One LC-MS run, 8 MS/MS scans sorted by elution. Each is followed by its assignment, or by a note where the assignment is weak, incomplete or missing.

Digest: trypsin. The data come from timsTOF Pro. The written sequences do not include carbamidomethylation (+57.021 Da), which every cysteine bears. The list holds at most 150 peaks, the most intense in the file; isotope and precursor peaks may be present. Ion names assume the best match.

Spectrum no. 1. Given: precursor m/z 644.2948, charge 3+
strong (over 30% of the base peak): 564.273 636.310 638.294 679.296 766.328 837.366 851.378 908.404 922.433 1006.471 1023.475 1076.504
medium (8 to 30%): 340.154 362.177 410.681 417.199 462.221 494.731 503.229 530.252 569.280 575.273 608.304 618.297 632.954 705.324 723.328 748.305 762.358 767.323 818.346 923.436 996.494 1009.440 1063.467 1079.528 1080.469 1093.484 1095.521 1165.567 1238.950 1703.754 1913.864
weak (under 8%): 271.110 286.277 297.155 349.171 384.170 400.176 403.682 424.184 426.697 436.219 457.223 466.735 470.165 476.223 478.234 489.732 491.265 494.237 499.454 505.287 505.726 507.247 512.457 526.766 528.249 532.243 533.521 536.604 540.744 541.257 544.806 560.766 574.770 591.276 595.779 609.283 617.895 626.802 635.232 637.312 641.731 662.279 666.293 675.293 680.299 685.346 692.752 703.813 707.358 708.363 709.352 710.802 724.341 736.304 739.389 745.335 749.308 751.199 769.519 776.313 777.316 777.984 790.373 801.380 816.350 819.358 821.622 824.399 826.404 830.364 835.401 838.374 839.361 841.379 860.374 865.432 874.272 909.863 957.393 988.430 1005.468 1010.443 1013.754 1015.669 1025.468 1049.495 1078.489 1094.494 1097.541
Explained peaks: no ion series assigned
Proposed peptide: none found

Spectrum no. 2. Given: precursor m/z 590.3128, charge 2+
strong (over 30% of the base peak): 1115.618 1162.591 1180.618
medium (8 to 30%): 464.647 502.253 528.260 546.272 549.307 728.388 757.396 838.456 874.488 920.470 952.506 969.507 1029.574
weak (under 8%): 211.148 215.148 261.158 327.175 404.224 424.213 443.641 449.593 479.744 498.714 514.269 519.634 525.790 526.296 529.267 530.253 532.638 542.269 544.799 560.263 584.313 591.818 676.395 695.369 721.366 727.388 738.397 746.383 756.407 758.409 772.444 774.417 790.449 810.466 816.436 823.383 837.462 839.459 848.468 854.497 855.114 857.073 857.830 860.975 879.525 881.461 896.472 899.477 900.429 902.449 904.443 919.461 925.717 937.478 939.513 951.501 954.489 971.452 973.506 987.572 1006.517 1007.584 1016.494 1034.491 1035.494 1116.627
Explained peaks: 261.158 = y(2); 424.213 = y(3); 525.790 = y(8)^2; 528.260 = b(4)-18; 529.267 = b(4)-18 isotope; 546.272 = b(4); 738.397 = b(6)-18; 756.407 = b(6); 790.449 = y(6); 902.449 = b(7)-17; 919.461 = b(7); 920.470 = y(7)-17; 937.478 = y(7); 969.507 = b(8)-64; 1016.494 = b(8)-17
Proposed peptide: EIM(ox)RPLYNK
Match confidence: probable
Next best: -

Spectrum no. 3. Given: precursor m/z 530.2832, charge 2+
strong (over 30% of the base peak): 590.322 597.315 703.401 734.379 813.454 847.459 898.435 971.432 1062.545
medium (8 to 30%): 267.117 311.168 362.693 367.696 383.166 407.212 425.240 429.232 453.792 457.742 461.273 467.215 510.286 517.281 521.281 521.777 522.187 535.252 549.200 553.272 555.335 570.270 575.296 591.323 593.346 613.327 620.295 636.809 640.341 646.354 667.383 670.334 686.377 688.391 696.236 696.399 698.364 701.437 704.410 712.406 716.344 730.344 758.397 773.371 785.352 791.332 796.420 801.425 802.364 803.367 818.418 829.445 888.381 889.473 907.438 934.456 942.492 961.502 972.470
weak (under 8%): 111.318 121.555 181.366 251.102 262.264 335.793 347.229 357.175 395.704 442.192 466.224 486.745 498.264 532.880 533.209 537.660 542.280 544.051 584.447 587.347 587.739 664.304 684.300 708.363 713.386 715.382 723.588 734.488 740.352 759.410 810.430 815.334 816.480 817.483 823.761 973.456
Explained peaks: no ion series assigned
Proposed peptide: unassigned

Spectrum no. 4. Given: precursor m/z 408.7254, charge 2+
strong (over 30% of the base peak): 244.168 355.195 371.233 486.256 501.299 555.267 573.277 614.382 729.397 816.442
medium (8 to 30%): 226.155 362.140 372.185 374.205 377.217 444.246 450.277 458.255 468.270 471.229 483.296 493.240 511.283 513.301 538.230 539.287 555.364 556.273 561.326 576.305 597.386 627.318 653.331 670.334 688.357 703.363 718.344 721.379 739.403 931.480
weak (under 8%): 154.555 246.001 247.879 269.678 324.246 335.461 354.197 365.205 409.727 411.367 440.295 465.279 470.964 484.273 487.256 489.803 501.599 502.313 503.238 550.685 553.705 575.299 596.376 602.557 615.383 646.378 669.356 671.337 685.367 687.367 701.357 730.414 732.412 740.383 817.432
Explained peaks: no ion series assigned
Proposed peptide: no reliable match

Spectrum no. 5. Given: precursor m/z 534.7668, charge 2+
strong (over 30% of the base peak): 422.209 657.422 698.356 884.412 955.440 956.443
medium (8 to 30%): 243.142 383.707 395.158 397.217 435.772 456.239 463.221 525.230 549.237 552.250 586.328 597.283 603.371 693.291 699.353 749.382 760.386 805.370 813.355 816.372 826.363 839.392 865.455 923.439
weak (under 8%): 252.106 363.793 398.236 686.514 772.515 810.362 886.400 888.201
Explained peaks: no ion series assigned
Proposed peptide: none found

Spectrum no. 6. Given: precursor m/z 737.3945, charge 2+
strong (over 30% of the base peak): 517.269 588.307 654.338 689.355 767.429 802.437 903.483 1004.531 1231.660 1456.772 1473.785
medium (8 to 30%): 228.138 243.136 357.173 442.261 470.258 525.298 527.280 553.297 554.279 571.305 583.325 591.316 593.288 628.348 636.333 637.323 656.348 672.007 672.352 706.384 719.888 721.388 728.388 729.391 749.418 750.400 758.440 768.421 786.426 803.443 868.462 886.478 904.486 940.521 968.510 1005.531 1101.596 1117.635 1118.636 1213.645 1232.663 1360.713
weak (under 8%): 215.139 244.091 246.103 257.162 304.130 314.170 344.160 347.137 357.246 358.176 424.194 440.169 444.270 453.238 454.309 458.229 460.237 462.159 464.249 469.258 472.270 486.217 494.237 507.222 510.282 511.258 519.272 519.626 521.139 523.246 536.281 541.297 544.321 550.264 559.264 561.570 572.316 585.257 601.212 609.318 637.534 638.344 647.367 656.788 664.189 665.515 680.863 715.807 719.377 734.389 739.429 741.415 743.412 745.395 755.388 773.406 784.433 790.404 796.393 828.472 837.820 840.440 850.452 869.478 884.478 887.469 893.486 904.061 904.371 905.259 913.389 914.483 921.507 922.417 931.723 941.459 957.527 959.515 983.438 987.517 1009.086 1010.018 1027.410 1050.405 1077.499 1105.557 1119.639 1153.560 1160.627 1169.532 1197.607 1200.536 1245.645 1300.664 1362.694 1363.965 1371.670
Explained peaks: 215.139 = a(2); 243.136 = b(2); 314.170 = b(3); 442.261 = b(4); 472.270 = int(KETL); 553.297 = b(5)-18; 554.279 = b(5)-17; 571.305 = b(5); 572.316 = y(10)-17^2; 654.338 = b(6)-18; 672.352 = b(6); 689.355 = y(6); 728.388 = prec-18^2; 767.429 = b(7)-18; 784.433 = y(7)-18; 802.437 = y(7); 803.443 = y(7) isotope; 868.462 = b(8)-18; 886.478 = b(8); 903.483 = y(8); 904.486 = y(8) isotope; 968.510 = b(9)-17; 1160.627 = y(10); 1213.645 = y(11)-18; 1231.660 = y(11); 1232.663 = y(11) isotope; 1473.785 = prec
Proposed peptide: ELAKETLTVAGWR
Match confidence: likely
Next best: LEAKETLTVAGWR - unlikely
The order of two neighbouring residues is in doubt.

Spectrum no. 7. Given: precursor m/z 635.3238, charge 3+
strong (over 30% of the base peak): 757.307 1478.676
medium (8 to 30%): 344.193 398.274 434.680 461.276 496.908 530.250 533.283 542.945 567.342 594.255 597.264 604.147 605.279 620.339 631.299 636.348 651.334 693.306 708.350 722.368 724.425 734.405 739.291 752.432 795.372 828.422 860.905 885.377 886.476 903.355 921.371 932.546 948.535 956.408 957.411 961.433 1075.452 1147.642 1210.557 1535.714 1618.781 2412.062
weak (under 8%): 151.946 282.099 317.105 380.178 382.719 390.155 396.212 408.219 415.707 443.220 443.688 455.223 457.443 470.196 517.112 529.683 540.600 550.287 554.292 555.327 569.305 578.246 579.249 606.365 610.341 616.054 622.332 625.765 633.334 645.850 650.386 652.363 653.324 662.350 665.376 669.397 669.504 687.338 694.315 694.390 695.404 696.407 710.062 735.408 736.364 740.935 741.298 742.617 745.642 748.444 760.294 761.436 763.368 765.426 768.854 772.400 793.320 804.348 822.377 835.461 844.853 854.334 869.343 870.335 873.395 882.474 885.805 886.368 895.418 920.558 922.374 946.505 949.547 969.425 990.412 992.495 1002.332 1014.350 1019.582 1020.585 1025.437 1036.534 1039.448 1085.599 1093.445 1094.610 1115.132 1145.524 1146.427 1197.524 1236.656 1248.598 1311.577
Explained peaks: 434.680 = y(7)-17^2; 470.196 = y(8)-17^2; 530.250 = y(5)-64; 594.255 = y(5); 605.279 = y(11)^2; 695.404 = b(8); 696.407 = b(8) isotope; 734.405 = b(9)-18; 735.408 = b(9)-18 isotope; 739.291 = y(6)-18; 752.432 = b(9); 757.307 = y(6); 795.372 = y(16)-17^2; 885.377 = y(7); 948.535 = b(11); 956.408 = y(8); 957.411 = y(8) isotope; 1019.582 = b(12); 1020.585 = b(12) isotope; 1147.642 = b(13); 1478.676 = y(14); 1535.714 = y(15)
Proposed peptide: IALAGPATGPVAQYGDM(ox)QK
Match confidence: probable
Next best: -

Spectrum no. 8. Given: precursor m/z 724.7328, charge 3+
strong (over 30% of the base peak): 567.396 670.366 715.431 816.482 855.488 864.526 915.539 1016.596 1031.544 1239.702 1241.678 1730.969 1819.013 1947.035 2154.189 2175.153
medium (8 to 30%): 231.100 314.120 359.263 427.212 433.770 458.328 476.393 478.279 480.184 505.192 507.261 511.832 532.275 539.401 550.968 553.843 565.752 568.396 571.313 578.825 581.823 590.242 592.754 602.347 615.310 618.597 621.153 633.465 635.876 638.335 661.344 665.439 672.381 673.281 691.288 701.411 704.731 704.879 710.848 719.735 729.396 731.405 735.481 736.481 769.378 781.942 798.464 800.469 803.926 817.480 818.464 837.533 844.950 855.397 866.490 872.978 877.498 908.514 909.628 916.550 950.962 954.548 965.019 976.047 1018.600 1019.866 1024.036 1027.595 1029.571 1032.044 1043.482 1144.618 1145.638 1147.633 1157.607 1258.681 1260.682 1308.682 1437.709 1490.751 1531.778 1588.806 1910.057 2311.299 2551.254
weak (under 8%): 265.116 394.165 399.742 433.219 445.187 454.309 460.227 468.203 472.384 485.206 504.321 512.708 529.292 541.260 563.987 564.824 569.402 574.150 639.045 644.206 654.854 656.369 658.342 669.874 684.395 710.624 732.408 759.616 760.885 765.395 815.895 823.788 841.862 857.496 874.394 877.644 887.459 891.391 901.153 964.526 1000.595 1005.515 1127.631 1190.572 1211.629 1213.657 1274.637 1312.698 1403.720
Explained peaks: no ion series assigned
Proposed peptide: unassigned